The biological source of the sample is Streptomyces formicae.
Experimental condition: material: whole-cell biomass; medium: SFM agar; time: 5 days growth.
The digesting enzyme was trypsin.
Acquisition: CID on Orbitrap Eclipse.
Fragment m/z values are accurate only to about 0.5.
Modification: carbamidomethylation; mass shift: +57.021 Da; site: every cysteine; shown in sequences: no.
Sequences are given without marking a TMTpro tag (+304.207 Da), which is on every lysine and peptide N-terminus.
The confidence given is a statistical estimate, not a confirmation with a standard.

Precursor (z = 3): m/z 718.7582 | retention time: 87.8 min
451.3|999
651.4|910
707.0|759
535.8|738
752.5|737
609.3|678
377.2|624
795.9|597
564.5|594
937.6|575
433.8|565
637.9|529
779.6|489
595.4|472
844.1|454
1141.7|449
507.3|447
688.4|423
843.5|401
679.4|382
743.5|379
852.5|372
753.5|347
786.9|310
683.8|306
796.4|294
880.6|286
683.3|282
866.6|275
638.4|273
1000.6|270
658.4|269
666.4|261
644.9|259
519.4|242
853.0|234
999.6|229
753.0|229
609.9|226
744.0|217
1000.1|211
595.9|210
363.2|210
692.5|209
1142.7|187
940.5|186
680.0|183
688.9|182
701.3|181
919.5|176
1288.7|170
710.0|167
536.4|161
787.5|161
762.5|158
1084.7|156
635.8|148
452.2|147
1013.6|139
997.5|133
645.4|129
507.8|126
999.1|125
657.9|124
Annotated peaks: 451.3 y1 +K, 564.5 y2 +L, 651.4 y3 +S, 779.6 y4 +Q, 880.6 y5 +T, 937.6 y6 +G, 1084.7 y7 +F, 1141.7 y8 +G, 1288.7 y9 +F, 644.9 y9 2+, 701.3 y10 2+ +L, 519.4 b2 +LT, 377.2 b4 2+ +PH, 866.6 b5 +L, 433.8 b5 2+, 1013.6 b6 +F, 507.3 b6 2+, 535.8 b7 2+ +G, 609.3 b8 2+ +F, 637.9 b9 2+ +G, 688.4 b10 2+ +T, 752.5 b11 2+ +Q, 795.9 b12 2+ +S, 852.5 b13 2+ +L, 762.5 y4-NH3, 692.5 y10-H2O 2+, 743.5 b11-H2O 2+, 452.2 y1 isotope, 1142.7 y8 isotope
Possible identities: {"LTPHLFGFGTQSLK": 0.99}
PTMs: only the fixed ones; Formula: C89[13C]14H162N20[15N]4O25; Matched intensity: 59%; Bond coverage: 11 of 13; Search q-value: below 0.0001; Source protein: Peptidase M24 domain-containing protein (KY5_3992, A0A291QB20); Protein positions: 186-199; Taxon: Streptomyces formicae; Precursor neutral mass: 2153.253 Da